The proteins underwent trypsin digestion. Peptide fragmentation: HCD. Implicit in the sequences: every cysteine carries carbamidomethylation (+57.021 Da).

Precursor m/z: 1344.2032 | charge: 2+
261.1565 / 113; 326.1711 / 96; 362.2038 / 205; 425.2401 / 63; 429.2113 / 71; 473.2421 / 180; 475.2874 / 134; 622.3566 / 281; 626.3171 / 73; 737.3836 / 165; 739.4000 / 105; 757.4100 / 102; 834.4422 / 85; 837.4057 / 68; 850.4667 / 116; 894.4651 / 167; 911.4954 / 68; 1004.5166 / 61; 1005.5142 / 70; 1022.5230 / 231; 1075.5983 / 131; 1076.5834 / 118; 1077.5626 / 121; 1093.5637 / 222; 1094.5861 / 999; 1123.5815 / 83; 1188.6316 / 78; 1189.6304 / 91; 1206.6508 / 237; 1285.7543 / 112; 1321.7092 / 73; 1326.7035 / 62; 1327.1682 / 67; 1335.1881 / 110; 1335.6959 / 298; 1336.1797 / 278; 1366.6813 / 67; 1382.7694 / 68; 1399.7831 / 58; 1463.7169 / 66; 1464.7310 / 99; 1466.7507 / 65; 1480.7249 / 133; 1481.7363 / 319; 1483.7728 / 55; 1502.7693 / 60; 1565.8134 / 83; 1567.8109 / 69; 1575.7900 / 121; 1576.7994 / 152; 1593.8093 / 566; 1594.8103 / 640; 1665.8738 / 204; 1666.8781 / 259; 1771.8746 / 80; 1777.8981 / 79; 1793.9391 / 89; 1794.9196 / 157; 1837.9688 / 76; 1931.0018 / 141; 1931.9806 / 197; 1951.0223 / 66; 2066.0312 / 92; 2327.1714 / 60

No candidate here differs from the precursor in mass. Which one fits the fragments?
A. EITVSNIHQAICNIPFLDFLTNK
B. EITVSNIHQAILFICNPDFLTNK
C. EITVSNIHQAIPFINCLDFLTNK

Answer: A
A count of matched b and y ions gives 22 for A, 18 for B and 18 for C.

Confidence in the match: 0.99
Ion assignments:
1094.5861 → y9
1594.8103 → b14 M+1
1593.8093 → b14
1481.7363 → y12
1335.6959 → p-NH3++
622.3566 → y5
1666.8781 → y14 M+1
1206.6508 → b11
1022.5230 → b9
1093.5637 → b10
362.2038 → y3
1665.8738 → y14
473.2421 → int PFLD
894.4651 → b8
737.3836 → y6
1576.7994 → b14-H2O M+1
1931.0018 → y16
475.2874 → y4
1480.7249 → b13
1575.7900 → b14-H2O
1077.5626 → y9-NH3
1076.5834 → y9-H2O
850.4667 → y7
261.1565 → y2
1335.1881 → p-H2O++
739.4000 → b7-H2O
757.4100 → b7
1464.7310 → y12-NH3
326.1711 → b3-H2O
2066.0312 → b18
1189.6304 → b11-NH3
1793.9391 → y15
1565.8134 → a14
1188.6316 → b11-H2O
1321.7092 → y11
626.3171 → b6-H2O
1005.5142 → b9-H2O M+1
1366.6813 → b12
1951.0223 → b17
425.2401 → b4-H2O
1004.5166 → b9-H2O
2327.1714 → y20-NH3